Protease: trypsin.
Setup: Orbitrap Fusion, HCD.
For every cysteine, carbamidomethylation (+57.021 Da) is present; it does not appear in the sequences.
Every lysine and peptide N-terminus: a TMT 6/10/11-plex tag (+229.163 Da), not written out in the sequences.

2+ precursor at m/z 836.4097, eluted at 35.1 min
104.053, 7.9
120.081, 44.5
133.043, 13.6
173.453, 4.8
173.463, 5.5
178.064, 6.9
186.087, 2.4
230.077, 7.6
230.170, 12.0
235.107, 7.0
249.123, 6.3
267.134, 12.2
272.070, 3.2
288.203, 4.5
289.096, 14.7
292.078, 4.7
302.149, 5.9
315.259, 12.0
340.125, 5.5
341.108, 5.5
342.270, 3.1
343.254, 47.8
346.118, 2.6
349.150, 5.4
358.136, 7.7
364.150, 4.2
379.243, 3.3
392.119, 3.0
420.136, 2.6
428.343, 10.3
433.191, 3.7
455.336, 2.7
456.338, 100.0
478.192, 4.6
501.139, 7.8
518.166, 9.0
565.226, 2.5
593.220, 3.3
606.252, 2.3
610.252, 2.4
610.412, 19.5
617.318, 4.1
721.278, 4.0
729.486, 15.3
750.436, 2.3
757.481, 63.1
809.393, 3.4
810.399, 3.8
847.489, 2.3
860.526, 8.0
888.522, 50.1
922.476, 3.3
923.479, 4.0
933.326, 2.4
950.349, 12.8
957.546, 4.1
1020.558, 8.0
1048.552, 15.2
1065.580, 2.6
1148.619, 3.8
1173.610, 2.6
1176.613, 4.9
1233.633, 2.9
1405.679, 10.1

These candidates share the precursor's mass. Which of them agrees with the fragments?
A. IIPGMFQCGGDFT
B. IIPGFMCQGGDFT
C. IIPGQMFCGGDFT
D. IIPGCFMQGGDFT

Choose B, IIPGFMCQGGDFT.

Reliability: 0.99
Assignments: Imm-M 104.05; Imm-F 120.08; Imm-C(cam) 133.04; int. QG 186.09; int. GGD 230.08; intact tag 230.17; y2-H2O 249.12; y2 267.13; int. CQ 289.10; int. MC 292.08; int. PGF 302.15; a1 315.26; b1 343.25; int. CQG 346.12; int. QGGD 358.14; y3-H2O 364.15; int. MCQ 420.14; a2 428.34; int. PGFM 433.19; b2 456.34; y5-H2O 478.19; int. PGFMC 593.22; y6-H2O 606.25; b4 610.41; int. PGFMCQ 721.28; a5 729.49; b5 757.48; a6 860.53; b6 888.52; a7 1020.56; b7 1048.55; a8 1148.62; b8 1176.61; b9 1233.63; b11 1405.68